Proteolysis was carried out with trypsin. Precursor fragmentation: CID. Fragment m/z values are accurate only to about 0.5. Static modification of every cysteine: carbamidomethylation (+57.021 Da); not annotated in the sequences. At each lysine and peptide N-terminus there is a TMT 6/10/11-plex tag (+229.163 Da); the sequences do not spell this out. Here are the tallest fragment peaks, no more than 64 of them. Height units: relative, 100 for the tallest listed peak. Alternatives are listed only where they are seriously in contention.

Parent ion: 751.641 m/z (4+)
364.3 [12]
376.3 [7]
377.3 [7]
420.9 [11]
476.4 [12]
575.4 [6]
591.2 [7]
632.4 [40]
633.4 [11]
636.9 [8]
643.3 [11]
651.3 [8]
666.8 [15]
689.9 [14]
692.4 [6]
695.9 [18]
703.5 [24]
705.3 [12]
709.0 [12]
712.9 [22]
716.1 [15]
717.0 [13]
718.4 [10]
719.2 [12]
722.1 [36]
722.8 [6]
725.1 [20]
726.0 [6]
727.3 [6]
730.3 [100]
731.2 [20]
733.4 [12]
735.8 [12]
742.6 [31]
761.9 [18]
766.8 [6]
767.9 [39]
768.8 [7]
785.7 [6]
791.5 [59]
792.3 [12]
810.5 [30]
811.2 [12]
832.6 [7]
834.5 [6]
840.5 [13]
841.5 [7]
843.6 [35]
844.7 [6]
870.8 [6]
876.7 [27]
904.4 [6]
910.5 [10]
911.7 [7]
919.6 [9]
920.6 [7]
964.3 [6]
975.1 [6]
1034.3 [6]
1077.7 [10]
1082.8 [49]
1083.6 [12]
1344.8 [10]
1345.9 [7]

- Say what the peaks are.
  364.3 b(4)++, 420.9 b(5)++, 476.4 y(4), 575.4 y(5), 632.4 y(6), 633.4 y(6) M+1, 643.3 b(13)+++, 666.8 y(14)-H2O++ or b(14)+++, 689.9 y(18)+++ or b(15)-H2O+++, 695.9 b(15)+++, 703.5 y(7), 722.1 y(19)+++, 725.1 b(16)+++, 727.3 b(4), 767.9 b(17)+++, 791.5 b(18)+++, 810.5 b(19)+++, 832.6 y(8), 840.5 b(5), 841.5 b(5) M+1, 843.6 b(20)+++, 876.7 b(21)+++, 910.5 b(22)+++, 919.6 y(9), 964.3 b(13)++, 1077.7 y(11), 1082.8 y(19)++

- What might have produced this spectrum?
  VHFNLPEDDKGSEASSEAGVVTTR
Probability: 0.99

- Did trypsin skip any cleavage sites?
  Missed after K10; count 1.

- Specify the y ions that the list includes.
  y4, y5, y6, y7, y8, y9, y11 and y19.

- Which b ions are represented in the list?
  b4, b5, b13, b15, b16, b17, b18, b19, b20, b21 and b22.